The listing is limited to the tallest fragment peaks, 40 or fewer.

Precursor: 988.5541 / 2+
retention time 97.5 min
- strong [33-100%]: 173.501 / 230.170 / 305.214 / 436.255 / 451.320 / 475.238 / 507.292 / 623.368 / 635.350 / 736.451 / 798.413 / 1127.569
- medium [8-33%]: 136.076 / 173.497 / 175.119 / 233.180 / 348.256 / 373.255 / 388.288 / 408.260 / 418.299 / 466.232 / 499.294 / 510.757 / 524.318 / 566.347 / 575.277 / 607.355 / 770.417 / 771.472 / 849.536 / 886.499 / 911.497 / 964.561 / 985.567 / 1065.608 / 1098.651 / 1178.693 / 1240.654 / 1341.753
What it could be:
1) [TMTpro]-MAQYLTDILGDK[TMTpro] (very high, 99%)
Monoisotopic mass: 1975.0945 Da | Backbone bonds with an ion: 11 of 11 | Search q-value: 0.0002 | Organism: Rattus norvegicus
Matched peaks: 451.320 is y1 +K[TMTpro]; 566.347 is y2 +D; 623.368 is y3 +G; 736.451 is y4 +L; 849.536 is y5 +I; 964.561 is y6 +D; 1065.608 is y7 +T; 1178.693 is y8 +L; 1341.753 is y9 +Y; 436.255 is b1 +[TMTpro]-M; 507.292 is b2 +A; 635.350 is b3 +Q; 798.413 is b4 +Y; 911.497 is b5 +L; 1127.569 is b7 +TD; 1240.654 is b8 +I; 408.260 is a1; 607.355 is a3; 770.417 is a4; 136.076 is Y immonium; 305.214 is tag ion

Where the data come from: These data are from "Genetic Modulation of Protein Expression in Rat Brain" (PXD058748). Sampled organism(s): Rattus norvegicus. The sample: material: whole brain. The protein sample was treated with trypsin for digestion. These are HCD spectra acquired on Orbitrap Fusion.